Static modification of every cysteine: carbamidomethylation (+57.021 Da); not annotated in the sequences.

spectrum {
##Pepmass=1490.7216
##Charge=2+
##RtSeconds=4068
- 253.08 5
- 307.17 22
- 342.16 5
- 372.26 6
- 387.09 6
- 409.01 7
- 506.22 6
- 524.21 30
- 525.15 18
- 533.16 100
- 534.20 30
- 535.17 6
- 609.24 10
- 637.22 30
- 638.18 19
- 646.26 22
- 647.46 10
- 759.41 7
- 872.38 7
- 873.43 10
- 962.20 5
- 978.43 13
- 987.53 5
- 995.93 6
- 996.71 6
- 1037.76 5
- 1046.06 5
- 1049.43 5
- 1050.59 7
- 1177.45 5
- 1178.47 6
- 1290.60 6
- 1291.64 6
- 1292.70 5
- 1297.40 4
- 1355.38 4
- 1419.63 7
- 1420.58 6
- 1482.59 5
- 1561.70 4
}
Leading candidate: DGVHDIPEDAQLETAENSSVIIIPECK picked at isotope +1
Confidence: probable
Mods: only the fixed ones
Chemical formula: C126H203N33O48S
Monoisotopic mass: 2978.4179 Da
Bonds covered: 12 of 26
From protein: Titin (TTN, Q8WZ42)
Protein positions: 16783-16809
Species: Homo sapiens
Precursor neutral mass: 2979.429 Da (M+1 peak)
Order taken from the database: D1-D5, P7-D9, T14-V20, P24-E25, C26-K27
Peaks accounted for: y2 307.17 | b5-H2O 506.22 | b5 524.21 | y4 533.16 | y4 iso1 534.20 | a6 609.24 | b6 637.22 | y5 646.26 | y5 iso1 647.46 | y6 759.41 | y7 872.38 | b9 978.43 | b10 1049.43 | b11 1177.45 | b12 1290.60 | b12 iso1 1291.64 | b13 1419.63 | b13 iso1 1420.58

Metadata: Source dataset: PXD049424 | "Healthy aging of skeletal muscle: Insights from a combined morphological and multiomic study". The biological source of the sample is Homo sapiens. Sample conditions: material: skeletal muscle biopsy; clinical group: healthy (no neuromuscular disorder); extract: whole tissue protein lysate, tryptic digest. Digestion of the proteins employed trypsin. Fragmentation by HCD; spectra measured on Orbitrap Fusion Lumos. Fragments were measured at unit resolution, so match them within 0.5 m/z.